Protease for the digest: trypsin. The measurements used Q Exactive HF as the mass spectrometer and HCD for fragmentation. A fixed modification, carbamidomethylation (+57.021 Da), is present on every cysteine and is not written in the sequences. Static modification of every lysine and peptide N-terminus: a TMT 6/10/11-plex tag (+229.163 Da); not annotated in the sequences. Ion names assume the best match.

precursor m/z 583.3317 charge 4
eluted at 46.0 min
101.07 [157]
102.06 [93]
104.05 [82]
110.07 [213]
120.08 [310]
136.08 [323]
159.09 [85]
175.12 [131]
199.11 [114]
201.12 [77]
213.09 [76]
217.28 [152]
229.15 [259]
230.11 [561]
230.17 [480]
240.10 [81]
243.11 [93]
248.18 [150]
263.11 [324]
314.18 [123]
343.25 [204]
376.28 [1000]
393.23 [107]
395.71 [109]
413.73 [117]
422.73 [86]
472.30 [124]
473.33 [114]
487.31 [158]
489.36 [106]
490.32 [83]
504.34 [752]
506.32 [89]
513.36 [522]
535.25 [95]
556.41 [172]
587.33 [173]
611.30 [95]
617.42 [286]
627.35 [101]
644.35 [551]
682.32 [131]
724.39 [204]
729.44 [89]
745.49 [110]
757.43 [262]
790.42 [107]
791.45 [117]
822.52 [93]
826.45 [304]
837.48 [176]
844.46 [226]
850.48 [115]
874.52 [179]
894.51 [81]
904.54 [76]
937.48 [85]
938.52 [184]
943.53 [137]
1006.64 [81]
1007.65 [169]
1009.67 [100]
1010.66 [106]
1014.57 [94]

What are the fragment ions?
101.07 = imm(Q), 102.06 = imm(E), 230.17 = intact tag, 376.28 = y(1), 472.30 = b(2), 487.31 = y(2)-NH3, 504.34 = y(2), 587.33 = b(3), 617.42 = y(3), 644.35 = b(4), 729.44 = a(5), 757.43 = b(5), 826.45 = b(6)-H2O, 844.46 = b(6), 874.52 = y(5), 943.53 = b(7), 1014.57 = b(8)

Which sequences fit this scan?
* EIN[+0.9840]GISVANQTVEQLQK	98%